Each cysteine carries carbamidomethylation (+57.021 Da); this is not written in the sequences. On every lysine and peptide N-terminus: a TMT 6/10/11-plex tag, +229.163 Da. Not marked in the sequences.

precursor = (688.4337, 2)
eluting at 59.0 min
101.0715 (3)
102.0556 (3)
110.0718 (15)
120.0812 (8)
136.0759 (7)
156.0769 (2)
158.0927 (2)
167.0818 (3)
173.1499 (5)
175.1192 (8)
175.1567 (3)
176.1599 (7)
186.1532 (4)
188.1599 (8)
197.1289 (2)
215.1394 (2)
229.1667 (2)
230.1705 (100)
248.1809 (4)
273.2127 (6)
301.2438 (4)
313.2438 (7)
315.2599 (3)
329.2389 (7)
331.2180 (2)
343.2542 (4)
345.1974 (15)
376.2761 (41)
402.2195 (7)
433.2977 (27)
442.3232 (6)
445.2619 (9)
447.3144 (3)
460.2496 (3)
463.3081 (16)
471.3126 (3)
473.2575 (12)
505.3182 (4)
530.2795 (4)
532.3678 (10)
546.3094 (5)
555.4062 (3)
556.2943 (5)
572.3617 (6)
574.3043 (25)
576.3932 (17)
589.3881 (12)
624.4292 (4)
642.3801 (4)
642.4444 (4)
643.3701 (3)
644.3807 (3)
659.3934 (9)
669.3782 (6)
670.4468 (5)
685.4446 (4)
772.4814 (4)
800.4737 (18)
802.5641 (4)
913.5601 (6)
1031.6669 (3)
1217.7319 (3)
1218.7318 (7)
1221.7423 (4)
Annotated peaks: 230.1705 [tag ion] | 345.1974 [b1+] | 376.2761 [y1+] | 402.2195 [b2+] | 445.2619 [a3+] | 463.3081 [y2+] | 473.2575 [b3+] | 546.3094 [a4+] | 556.2943 [b4-H2O+] | 574.3043 [b4+] | 576.3932 [y3+] | 669.3782 [b5-H2O+] | 772.4814 [a6+] | 800.4737 [b6+] | 802.5641 [y5+] | 913.5601 [b7+] | 1031.6669 [y8+]
Candidate sequences:
1. DGATLILSK - secure, 99%
Molecular formula: C56[13C]8H112N12[15N]2O18 | Monoisotopic mass: 1374.8488 Da | Mass error: +2.9 ppm | Share of listed intensity explained: 54%

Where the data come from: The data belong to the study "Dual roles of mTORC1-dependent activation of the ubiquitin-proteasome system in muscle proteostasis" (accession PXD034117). Species of origin: Mus musculus. Digestion enzyme: trypsin. The mass spectrometer was Q Exactive HF.